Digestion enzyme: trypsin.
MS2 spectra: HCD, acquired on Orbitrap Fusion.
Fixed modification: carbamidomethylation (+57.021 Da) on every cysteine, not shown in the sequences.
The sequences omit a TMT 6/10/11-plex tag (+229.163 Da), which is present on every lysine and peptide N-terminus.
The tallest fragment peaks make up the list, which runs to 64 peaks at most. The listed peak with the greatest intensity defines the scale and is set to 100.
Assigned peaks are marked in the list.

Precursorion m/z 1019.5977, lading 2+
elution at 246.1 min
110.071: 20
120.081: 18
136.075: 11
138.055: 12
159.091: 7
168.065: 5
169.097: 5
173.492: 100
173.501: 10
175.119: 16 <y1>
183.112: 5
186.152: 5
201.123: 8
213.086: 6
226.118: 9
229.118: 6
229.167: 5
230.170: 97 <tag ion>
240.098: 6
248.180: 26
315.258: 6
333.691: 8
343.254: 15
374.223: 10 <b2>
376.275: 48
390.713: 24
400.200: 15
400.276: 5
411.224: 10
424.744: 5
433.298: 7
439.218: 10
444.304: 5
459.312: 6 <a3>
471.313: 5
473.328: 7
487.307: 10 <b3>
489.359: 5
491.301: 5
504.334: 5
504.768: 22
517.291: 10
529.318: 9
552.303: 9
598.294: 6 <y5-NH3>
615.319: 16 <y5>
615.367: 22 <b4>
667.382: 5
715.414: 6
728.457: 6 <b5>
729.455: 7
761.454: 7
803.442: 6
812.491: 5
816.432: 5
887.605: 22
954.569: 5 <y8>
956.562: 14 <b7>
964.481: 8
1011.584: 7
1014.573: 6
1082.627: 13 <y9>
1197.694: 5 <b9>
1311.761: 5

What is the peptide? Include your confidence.
GSLQILDQLLLPQQSR
Confidence: near certain
Other candidates: none in contention

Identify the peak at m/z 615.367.
You are looking at b4 at m/z 615.367, which corresponds to the first 4 residues (GSLQ), charge 1+.

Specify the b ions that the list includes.
b2, b3, b4, b5, b7 and b9.

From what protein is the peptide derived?
Methylthioribose-1-phosphate isomerase (MRI1, A0A8D1Q6A0), residues 50 to 65.

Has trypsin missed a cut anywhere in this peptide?
No, none.